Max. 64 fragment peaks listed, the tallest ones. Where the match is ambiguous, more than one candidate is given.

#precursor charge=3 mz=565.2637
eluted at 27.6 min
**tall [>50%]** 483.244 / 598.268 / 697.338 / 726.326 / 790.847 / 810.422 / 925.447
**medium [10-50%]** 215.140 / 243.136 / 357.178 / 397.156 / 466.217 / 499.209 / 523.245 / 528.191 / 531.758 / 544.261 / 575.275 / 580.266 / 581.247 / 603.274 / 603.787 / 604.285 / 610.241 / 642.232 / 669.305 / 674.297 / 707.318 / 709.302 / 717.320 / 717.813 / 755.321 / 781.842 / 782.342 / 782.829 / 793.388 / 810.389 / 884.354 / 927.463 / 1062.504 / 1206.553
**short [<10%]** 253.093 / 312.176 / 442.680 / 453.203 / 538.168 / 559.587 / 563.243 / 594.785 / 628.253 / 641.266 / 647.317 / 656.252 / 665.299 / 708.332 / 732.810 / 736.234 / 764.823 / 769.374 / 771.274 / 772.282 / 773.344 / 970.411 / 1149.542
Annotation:
  312.176 y_2 +HR
  483.244 y_4 +GN
  598.268 y_5 +D
  697.338 y_6 +V
  810.422 y_7 +I
  925.447 y_8 +D
  1062.504 y_9 +H
  531.758 y_9^2
  1149.542 y_10 +S
  575.275 y_10^2
  1206.553 y_11 +G
  603.787 y_11^2
  669.305 y_12^2 +M
  726.326 y_13^2 +N
  790.847 y_14^2 +E
  243.136 b_2 +LE
  357.178 b_3 +N
  884.354 b_8
  442.680 b_8^2
  466.217 y_4-NH3
  580.266 y_5-H2O
  581.247 y_5-NH3
  793.388 y_7-NH3
  523.245 y_9-NH3^2
  594.785 y_11-H2O^2
  717.320 y_13-H2O^2
  717.813 y_13-NH3^2
  781.842 y_14-H2O^2
  782.342 y_14-NH3^2
  215.140 a_2
  559.587 precursor-NH3^3
  253.093 internal HD
  604.285 y_11^2+i
Call: LENMGSHDIVDGNHR (99%)
PTMs: none; Formula: C68H108N24O25S; Intensity explained: 77%; Cleavages seen: 12 of 14; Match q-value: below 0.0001; Neutral mass: 1692.769 Da; Residues whose order the peaks leave open: G12-N13, H14-R15

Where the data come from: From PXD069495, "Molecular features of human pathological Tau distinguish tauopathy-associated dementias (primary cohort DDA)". The sample material stems from Homo sapiens. Recorded for this sample: material: cerebral cortex; clinical group: Alzheimer disease; extract: sarkosyl-insoluble fraction. Cleavage enzyme: trypsin. For these measurements the instrument was timsTOF Pro.